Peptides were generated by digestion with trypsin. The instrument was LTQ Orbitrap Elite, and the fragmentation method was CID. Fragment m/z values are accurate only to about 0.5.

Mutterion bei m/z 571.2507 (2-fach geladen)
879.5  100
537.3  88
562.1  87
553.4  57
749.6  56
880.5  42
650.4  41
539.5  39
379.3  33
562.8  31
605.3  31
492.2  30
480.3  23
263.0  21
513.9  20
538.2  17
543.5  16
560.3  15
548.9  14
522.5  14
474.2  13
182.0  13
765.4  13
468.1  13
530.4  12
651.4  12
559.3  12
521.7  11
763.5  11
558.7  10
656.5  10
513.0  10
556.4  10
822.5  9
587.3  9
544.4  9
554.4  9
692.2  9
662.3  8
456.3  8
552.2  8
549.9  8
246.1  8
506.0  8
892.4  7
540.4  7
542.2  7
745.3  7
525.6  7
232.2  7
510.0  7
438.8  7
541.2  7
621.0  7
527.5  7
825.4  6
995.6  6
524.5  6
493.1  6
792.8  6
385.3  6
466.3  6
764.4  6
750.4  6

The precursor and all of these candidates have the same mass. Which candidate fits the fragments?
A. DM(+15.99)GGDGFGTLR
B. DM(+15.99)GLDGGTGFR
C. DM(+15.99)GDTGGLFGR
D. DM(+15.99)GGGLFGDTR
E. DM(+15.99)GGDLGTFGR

E = DM(+15.99)GGDLGTFGR.

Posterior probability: 0.99
Peak annotations: y2 at 232.2, b2 at 263.0, y3 at 379.3, b5-H2O at 474.2, y4 at 480.3, b5 at 492.2, b5 13C at 493.1, y10++ at 513.9, y5 at 537.3, y5 13C at 538.2, prec-H2O++ at 562.1, b6-H2O at 587.3, b6 at 605.3, y6 at 650.4, y6 13C at 651.4, b7 at 662.3, b8-H2O at 745.3, y7 at 765.4, y8 at 822.5, y9 at 879.5, y9 13C at 880.5, b9-H2O at 892.4